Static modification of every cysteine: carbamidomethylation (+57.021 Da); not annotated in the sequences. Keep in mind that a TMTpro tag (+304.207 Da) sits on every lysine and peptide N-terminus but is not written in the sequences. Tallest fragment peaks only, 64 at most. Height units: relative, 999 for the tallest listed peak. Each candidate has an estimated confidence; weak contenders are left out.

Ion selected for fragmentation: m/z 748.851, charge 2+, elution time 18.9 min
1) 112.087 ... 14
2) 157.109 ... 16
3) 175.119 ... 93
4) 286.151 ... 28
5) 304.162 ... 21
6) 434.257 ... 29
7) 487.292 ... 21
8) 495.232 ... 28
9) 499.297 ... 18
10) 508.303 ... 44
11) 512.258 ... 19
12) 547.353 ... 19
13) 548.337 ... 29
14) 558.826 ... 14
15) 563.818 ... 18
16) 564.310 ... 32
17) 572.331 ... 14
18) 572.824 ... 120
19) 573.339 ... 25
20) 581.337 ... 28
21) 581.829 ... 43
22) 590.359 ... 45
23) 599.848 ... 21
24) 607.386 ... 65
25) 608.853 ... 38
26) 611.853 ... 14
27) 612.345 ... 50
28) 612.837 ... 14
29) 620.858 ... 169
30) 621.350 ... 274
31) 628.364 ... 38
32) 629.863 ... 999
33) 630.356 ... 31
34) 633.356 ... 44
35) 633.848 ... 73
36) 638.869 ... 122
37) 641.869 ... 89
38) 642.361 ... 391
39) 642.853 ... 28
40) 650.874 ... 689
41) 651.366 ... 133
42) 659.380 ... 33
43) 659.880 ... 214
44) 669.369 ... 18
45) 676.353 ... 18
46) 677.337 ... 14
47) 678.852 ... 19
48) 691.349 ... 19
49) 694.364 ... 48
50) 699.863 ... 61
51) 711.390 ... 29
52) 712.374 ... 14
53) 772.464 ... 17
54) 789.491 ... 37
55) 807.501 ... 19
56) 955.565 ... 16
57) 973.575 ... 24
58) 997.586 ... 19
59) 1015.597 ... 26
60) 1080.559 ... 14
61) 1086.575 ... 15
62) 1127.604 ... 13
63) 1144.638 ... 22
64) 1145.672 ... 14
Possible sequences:
1. ERS[+79.9663]LS[+79.9663]RER | 99%
Molecular formula: C48[13C]7H100N18[15N]2O24P2
Taxon: Homo sapiens
Precursor neutral mass: 1495.687 Da
Residues the ladder does not order: S3-R6
Interpreted peaks:
112.09,imm R-NH3
157.11,y(1)-H2O
175.12,y(1)
286.15,y(2)-H2O
304.16,y(2)
434.26,b(1)
573.34,b(2)-NH3
590.36,b(2)
642.36,y(5)-H3PO4
659.38,b(3)-H3PO4
699.86,p-H3PO4++
772.46,b(4)-H3PO4

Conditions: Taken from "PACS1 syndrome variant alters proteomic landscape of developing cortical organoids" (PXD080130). Species sampled: Homo sapiens. Experimental condition: material: cortical organoids. Digestion enzyme: trypsin. These are HCD spectra acquired on Orbitrap Fusion Lumos.